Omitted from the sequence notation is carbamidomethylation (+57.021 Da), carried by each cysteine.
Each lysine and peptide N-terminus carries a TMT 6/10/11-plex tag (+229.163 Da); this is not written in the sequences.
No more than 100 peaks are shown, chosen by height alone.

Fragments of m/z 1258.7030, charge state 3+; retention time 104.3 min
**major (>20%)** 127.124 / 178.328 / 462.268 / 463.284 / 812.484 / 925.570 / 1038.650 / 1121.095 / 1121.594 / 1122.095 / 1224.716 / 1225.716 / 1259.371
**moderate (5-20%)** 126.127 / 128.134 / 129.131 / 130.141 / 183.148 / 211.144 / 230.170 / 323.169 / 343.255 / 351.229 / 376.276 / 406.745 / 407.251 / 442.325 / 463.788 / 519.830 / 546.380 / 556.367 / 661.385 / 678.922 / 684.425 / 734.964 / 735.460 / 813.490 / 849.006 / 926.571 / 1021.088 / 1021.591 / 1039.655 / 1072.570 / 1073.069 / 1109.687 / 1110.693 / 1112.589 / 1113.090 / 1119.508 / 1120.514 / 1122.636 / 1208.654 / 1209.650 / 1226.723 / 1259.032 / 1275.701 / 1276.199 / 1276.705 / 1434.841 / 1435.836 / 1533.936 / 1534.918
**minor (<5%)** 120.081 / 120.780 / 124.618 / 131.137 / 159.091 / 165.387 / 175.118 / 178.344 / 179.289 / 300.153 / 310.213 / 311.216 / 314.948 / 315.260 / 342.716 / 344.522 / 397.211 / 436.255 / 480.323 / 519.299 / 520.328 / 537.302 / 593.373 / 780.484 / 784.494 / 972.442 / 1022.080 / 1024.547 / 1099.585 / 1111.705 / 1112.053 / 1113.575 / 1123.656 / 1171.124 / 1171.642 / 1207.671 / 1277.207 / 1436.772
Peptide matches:
1. LVNQQLLADPLVPPQLTIKDFYMTDSISR, confident, 99%
Modified residues: only the fixed ones
Error: +0.8 ppm
Backbone bonds with an ion: 16 of 28
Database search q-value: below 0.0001
Species: Homo sapiens
Residues whose order the peaks leave open: P10-L11, P14-D20, Y22-D25, S26-S28
Explained peaks: 175.118: y1, 462.268: y4, 972.442: y8, 1119.508: y9, 1072.570: y16 2+, 1121.095: y17 2+, 1275.701: y20 2+, 343.255: b1, 442.325: b2, 556.367: b3, 684.425: b4, 812.484: b5, 925.570: b6, 1038.650: b7, 1109.687: b8, 1224.716: b9, 1434.841: b11, 1533.936: b12, 1112.589: y17-NH3 2+, 315.260: a1, 784.494: a5, 183.148: int. PL-CO, 211.144: int. PL, 310.213: int. PLV, 323.169: int. PPQ, 397.211: int. LADP, 436.255: int. PPQL, 537.302: int. PPQLT, 120.081: immonium F, 230.170: intact tag, 126.127: tag reporter, 127.124: tag reporter, 128.134: tag reporter, 129.131: tag reporter, 130.141: tag reporter, 131.137: tag reporter, 813.490: b5 13C, 926.571: b6 13C, 1039.655: b7 13C, 1110.693: b8 13C, 1111.705: b8 13C2, 1113.090: y17-NH3 2+ 13C, 1120.514: y9 13C, 1121.594: y17 2+ 13C, 1122.095: y17 2+ 13C2, 1225.716: b9 13C, 1226.723: b9 13C2, 1276.199: y20 2+ 13C, 1276.705: y20 2+ 13C2, 1277.207: y20 2+ 13C3, 1435.836: b11 13C

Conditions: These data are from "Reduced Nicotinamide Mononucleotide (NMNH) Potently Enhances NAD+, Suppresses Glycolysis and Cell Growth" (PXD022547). Sample organism: Homo sapiens. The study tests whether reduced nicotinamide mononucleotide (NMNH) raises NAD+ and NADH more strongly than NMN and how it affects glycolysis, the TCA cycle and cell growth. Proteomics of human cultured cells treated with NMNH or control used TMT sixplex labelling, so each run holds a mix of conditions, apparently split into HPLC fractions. Experimental condition: material: cultured cells. The sample was digested using trypsin. The fragmentation method was HCD, and the measurements were made on Orbitrap Fusion Lumos.